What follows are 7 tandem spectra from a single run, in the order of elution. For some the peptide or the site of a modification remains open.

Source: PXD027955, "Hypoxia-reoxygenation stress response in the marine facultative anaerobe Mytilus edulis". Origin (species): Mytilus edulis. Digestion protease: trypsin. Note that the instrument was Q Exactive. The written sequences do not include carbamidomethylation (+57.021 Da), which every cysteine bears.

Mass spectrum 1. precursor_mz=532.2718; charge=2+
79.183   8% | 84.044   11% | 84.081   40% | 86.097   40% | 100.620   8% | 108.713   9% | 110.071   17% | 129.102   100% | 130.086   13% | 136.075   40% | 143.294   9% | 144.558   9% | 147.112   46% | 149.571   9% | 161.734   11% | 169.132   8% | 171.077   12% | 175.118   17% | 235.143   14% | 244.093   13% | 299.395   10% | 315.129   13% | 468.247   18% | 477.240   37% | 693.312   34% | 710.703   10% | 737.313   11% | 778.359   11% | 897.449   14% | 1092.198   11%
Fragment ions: -
Top candidate: unassigned
Observed mass: 1062.529 Da

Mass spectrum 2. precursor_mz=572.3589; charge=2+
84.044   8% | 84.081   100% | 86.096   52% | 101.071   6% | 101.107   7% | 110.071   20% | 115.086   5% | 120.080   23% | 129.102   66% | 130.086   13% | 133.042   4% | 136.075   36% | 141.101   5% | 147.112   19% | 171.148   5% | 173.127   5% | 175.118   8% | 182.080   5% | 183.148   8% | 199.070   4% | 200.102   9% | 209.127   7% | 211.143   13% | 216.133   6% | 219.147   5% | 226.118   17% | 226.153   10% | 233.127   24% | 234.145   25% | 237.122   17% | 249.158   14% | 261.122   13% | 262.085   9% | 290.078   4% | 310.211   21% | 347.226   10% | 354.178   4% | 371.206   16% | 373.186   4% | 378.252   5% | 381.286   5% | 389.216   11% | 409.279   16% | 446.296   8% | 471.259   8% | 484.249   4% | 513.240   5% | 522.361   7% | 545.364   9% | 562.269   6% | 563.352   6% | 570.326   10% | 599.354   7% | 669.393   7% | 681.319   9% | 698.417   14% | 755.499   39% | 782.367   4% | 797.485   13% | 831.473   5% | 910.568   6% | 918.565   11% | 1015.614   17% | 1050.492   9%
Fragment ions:
* 84.044 = immonium E-H2O
* 84.081 = immonium K-NH3
* 86.096 = immonium L/I
* 101.107 = a1
* 129.102 = y1-H2O
* 130.086 = y1-NH3
* 147.112 = y1
* 216.133 = y2-H2O
* 226.118 = b2-NH3
* 234.145 = y2
* 347.226 = y3
* 563.352 = prec-H2O^2+
* 669.393 = b6
* 797.485 = b7
* 910.568 = b8
* 1015.614 = y9
Top candidate: KNALIEKLSK, 0.85
Intensity explained: 43%
Protein match: Uncharacterized protein (MEDL_17639, A0A8S3R5Y6)
Protein positions: 810-819
Organism: Mytilus edulis
Observed mass: 1142.703 Da
Order not fixed by the main ion series: N2-E6

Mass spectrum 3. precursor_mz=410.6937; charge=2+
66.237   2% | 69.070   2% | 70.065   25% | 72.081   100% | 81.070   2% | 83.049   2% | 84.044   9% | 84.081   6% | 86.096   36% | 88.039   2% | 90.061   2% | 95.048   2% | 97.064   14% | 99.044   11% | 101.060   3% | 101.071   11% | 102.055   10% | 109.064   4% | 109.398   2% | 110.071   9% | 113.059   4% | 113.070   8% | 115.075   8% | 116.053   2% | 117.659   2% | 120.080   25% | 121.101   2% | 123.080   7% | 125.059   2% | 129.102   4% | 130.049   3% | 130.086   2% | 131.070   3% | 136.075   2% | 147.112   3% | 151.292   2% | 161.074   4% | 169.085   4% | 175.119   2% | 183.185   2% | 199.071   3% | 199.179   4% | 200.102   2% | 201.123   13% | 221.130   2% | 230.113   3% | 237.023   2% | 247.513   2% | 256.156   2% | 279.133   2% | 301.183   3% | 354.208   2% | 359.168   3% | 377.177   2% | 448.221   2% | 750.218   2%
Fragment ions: -
Top candidate: unknown
Observed mass: 819.373 Da

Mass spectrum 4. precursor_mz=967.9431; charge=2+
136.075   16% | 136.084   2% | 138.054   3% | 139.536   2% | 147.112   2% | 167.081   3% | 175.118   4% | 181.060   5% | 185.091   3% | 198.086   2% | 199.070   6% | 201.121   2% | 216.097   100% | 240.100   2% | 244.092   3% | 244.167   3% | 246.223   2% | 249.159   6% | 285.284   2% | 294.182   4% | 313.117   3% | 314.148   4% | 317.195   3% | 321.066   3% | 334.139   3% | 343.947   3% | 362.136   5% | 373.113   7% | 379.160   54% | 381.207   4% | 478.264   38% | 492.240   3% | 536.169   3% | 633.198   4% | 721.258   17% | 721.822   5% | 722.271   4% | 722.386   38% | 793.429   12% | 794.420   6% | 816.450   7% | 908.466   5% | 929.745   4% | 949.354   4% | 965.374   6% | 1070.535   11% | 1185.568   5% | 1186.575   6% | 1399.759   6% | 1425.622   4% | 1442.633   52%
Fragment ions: -
Top candidate: unknown
Observed mass: 1933.872 Da

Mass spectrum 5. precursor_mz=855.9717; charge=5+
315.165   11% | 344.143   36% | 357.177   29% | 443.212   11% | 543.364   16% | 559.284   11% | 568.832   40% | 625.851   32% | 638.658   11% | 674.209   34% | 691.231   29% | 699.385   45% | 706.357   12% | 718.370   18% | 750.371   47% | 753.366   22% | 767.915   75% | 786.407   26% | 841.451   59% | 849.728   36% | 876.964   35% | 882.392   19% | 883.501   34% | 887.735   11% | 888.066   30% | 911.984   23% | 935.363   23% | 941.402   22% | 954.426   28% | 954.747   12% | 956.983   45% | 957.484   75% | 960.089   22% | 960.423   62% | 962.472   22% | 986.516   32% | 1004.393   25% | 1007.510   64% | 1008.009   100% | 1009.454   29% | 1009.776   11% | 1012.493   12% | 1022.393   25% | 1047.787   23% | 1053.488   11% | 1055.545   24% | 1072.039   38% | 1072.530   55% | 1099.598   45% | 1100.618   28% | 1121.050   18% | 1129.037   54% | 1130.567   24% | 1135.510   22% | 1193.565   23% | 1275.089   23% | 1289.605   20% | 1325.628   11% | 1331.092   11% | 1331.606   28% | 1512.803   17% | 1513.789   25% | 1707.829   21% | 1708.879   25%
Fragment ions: -
Top candidate: no peptide assigned
Observed mass: 4274.822 Da

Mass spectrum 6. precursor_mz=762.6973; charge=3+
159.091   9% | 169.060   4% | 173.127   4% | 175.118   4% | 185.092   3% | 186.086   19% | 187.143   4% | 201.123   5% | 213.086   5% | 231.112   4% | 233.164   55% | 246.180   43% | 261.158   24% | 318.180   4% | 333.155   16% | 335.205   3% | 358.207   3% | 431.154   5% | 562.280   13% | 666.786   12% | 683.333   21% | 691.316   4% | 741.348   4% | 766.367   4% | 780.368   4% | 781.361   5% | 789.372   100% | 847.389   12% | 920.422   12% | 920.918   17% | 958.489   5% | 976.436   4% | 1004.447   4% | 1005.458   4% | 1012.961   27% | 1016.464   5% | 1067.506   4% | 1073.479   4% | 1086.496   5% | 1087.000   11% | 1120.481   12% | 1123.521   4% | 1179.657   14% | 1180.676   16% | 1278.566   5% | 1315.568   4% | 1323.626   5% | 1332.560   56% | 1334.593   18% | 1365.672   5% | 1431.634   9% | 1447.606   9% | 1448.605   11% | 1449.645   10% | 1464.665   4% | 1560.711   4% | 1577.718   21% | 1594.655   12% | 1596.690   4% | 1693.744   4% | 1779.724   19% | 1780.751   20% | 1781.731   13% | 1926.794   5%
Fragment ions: -
Top candidate: unknown
Observed mass: 2285.070 Da

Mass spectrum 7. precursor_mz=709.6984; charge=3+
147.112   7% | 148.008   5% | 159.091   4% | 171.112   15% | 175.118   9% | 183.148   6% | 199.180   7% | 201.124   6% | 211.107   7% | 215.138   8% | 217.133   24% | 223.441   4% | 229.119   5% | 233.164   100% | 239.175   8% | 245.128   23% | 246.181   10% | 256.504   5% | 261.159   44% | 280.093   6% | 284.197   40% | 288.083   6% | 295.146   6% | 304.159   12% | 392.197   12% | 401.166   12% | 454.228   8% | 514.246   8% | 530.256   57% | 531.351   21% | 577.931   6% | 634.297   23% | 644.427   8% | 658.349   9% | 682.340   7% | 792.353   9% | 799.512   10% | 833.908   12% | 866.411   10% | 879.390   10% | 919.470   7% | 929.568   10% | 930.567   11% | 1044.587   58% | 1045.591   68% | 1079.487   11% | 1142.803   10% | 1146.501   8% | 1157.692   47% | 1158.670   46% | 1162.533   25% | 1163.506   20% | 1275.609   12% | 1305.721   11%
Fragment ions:
* 171.112 = b2
* 175.118 = y1
* 284.197 = b3
* 304.159 = y2
* 530.256 = y4
* 658.349 = y5
* 919.470 = y7
* 1079.487 = y8
* 1162.533 = y9-CH4SO
* 1275.609 = y10-CH4SO
Top candidate: GLLIPFFLM[Oxidation]CNFKPEER, 0.95
Intensity explained: 21%
Protein match: SLC29A1_2_3 (MEDL_45621, A0A8S3THK0)
Protein positions: 299-315
Organism: Mytilus edulis
Observed mass: 2126.073 Da
Order not fixed by the main ion series: G1-L2, I4-M9, N11-F12, P14-E15